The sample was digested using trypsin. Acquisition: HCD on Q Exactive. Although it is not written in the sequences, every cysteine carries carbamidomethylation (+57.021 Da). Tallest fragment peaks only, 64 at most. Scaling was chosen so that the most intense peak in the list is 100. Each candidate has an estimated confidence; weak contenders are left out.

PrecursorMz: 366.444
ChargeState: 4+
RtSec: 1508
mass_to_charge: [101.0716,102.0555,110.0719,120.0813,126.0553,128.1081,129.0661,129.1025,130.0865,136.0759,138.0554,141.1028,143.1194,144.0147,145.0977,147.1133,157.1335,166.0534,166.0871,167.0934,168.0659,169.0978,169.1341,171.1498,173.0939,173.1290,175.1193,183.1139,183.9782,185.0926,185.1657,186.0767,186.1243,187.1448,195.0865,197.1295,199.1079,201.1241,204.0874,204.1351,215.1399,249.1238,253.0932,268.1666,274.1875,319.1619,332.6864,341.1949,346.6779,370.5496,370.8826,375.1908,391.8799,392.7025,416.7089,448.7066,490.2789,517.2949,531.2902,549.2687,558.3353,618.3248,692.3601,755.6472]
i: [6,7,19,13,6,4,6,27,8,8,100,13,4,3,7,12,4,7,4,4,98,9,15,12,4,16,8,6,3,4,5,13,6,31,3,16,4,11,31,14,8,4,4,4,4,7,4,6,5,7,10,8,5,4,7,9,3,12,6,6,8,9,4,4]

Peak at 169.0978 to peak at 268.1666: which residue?
The gap is 99.0688, which matches valine (V), residue mass 99.0684.

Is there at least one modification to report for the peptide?
Yes, the following: oxidation on M7.

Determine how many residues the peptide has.
Number of residues: 14.

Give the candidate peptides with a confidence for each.
APVVTVM[Oxidation]GHVDHGK (0.99)

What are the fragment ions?
110.0719: immonium H
129.1025: y1-H2O
130.0865: y1-NH3
141.1028: a2
147.1133: y1
169.0978: b2
186.1243: y2-H2O
204.1351: y2
268.1666: b3
341.1949: y3
346.6779: y6^2
375.1908: y7^2
416.7089: y8-CH4SO^2
448.7066: y8^2